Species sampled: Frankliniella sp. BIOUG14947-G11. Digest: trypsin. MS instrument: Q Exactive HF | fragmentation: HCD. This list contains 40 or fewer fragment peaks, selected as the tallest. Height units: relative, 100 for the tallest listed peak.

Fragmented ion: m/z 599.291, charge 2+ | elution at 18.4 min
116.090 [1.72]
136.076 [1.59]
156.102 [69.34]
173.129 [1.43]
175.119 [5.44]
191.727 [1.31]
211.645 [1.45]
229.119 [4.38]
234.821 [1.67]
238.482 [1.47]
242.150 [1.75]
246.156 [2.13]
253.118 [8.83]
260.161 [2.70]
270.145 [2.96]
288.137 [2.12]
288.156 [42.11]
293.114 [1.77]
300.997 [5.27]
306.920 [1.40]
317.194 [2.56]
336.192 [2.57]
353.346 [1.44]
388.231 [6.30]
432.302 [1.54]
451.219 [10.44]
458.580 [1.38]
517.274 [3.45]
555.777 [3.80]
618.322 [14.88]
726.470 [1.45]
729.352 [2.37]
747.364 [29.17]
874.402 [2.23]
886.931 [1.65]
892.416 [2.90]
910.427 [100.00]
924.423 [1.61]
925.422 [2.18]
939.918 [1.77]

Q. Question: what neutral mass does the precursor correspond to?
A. 1196.567 Da. Working: subtract the proton mass 1.00728 from the m/z, then multiply by 2.

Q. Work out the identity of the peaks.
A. {"175.119": "y(1)+ +R", "246.156": "y(2)+ +A", "317.194": "y(3)+ +A", "388.231": "y(4)+ +A", "517.274": "y(5)+ +E", "618.322": "y(6)+ +T", "747.364": "y(7)+ +E", "910.427": "y(8)+ +Y", "555.777": "y(9)++ +K(+72.02)", "288.156": "b(2)+ +SK(+72.02)", "451.219": "b(3)+ +Y", "729.352": "y(7)-H2O+", "892.416": "y(8)-H2O+", "270.145": "b(2)-H2O+", "260.161": "a(2)+", "293.114": "internal YE", "136.076": "Imm-Y"}

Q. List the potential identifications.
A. SK(+72.02)YETEAAAR
Conf.: 90%

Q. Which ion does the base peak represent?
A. m/z 910.427 represents y(8)+, namely the last 8 residues (YETEAAAR), charge 1+.

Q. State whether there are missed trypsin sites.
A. None present.

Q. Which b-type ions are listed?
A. b2 and b3.

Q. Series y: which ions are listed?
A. y1, y2, y3, y4, y5, y6, y7, y8 and y9.